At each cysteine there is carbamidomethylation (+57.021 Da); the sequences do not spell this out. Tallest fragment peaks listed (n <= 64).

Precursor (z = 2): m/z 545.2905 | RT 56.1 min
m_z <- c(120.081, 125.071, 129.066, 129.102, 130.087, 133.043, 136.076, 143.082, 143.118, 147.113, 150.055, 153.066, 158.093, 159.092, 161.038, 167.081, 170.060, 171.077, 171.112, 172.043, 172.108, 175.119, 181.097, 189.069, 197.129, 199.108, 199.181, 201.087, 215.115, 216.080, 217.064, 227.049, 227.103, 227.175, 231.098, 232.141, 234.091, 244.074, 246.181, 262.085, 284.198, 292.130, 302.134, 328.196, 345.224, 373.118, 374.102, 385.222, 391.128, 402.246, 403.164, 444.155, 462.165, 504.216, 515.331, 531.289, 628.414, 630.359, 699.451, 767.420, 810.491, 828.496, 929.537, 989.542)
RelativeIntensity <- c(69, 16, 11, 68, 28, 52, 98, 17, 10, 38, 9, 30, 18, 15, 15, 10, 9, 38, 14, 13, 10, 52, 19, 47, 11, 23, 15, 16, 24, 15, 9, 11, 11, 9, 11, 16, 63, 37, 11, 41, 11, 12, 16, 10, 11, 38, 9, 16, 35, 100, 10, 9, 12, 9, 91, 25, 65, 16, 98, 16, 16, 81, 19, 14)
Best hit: CTEALIGLGR, 99%
Monoisotopic mass: 1088.5648 Da
Error: +1.5 ppm
Intensity explained: 57%
Bond coverage: 9 of 9
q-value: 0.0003
Protein match: Lipoprotein, putative (TDE_0993, Q73P07)
Location: 185-194
Protein's organism: Treponema denticola
Precursor neutral mass: 1088.566 Da
Labelled peaks:
402.246	y4
699.451	y7
515.331	y5
828.496	y8
628.414	y6
234.091	a2
175.119	y1
133.043	a1
262.085	b2
373.118	b3-18
244.074	b2-18
391.128	b3
215.115	y2-17
929.537	y9
158.093	y1-17
385.222	y4-17
810.491	y8-18
232.141	y2
302.134	TEA internal
201.087	EA internal
199.181	LI-28 internal
171.112	IG internal
462.165	b4
231.098	TE internal
284.198	LIG internal
345.224	y3
143.118	IG-28 internal
328.196	y3-17
444.155	b4-18
227.175	LI internal

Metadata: This sample is of Treponema denticola ATCC 35405 origin. Experimental condition: strain: ATCC 35405. Protein digestion was performed with trypsin. The instrument in this experiment was Q Exactive; ions were fragmented by HCD.